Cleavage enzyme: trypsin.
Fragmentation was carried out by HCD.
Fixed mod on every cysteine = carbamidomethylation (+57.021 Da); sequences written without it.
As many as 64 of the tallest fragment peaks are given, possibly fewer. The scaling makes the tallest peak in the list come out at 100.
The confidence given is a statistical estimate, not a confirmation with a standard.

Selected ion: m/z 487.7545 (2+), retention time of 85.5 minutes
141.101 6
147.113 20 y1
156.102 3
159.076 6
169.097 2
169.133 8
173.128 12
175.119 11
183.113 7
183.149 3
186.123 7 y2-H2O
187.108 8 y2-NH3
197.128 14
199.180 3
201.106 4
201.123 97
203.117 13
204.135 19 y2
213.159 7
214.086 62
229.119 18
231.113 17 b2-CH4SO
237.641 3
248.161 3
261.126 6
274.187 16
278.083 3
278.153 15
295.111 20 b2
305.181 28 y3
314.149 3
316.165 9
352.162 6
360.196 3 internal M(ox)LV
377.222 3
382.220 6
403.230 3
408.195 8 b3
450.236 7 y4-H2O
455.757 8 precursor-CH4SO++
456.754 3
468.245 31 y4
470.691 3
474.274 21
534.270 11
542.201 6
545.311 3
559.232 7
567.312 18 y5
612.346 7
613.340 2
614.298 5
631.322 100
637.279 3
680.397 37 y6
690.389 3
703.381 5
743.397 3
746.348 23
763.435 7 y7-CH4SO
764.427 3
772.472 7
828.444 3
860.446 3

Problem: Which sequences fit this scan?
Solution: FM(ox)LVYTGK [0.99]

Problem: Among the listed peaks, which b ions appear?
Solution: b2 and b3.

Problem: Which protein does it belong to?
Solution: Galactokinase (AZI86_17500, A0A150WEX8, Bdellovibrio bacteriovorus), residues 194 to 201; it is shared, with other genes numbering 3.

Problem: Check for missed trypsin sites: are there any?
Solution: None.